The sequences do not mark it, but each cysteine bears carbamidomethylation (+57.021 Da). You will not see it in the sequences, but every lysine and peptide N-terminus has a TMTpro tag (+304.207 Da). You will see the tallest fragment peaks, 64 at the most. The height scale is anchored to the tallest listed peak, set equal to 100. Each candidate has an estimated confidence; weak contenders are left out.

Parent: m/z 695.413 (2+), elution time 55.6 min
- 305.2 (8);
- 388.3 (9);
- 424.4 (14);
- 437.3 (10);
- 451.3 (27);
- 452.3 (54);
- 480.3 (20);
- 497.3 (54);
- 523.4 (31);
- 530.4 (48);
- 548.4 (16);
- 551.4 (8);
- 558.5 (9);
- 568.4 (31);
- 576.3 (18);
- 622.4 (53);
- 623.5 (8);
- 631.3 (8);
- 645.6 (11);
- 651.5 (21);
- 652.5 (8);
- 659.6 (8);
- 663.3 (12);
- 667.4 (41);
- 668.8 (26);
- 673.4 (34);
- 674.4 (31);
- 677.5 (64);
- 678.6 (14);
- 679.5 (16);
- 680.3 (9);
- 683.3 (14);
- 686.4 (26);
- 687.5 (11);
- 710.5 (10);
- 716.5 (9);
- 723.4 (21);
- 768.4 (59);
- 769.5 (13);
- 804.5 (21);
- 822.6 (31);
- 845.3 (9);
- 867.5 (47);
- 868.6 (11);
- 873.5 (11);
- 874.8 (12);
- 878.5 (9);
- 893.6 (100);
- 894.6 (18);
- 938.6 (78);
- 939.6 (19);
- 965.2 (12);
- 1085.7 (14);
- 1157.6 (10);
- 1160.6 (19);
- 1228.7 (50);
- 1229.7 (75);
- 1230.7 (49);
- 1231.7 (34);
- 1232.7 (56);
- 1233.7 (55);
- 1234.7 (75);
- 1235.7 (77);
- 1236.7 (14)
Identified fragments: 497.3 -> y5 | 568.4 -> y6 | 667.4 -> y7 | 768.4 -> y8 | 867.5 -> y9 | 938.6 -> y10 | 452.3 -> b1 | 523.4 -> b2 | 622.4 -> b3 | 723.4 -> b4 | 822.6 -> b5 | 893.6 -> b6 | 480.3 -> y5-NH3 | 804.5 -> b5-H2O | 424.4 -> a1 | 686.4 -> parent-H2O(2+) | 623.5 -> b3 13C | 769.5 -> y8 13C | 868.6 -> y9 13C | 894.6 -> b6 13C | 939.6 -> y10 13C
Possible sequences:
* FAVTVAPPGAR [very high]
Modifications: only the fixed ones
Calculated monoisotopic mass: 1388.8101 Da
Matched intensity: 42%
Bond coverage: 6 of 10
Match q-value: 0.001
Source protein: Heterogeneous nuclear ribonucleoprotein U (HNRNPU, Q00839)
Organism: Homo sapiens
Order not fixed by the main ion series: P7-R11

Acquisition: The material is from Homo sapiens. The sample: material: retina (macular punch inferior to fovea); mixed in multiplex: post-mortem interval 12 h and 18 h, 7 donors; fraction: high pH fraction 30% acetonitrile. Digestion of the proteins employed trypsin. Recorded with CID fragmentation (instrument: Orbitrap Eclipse). MS2 resolution: low (0.5 m/z tolerance).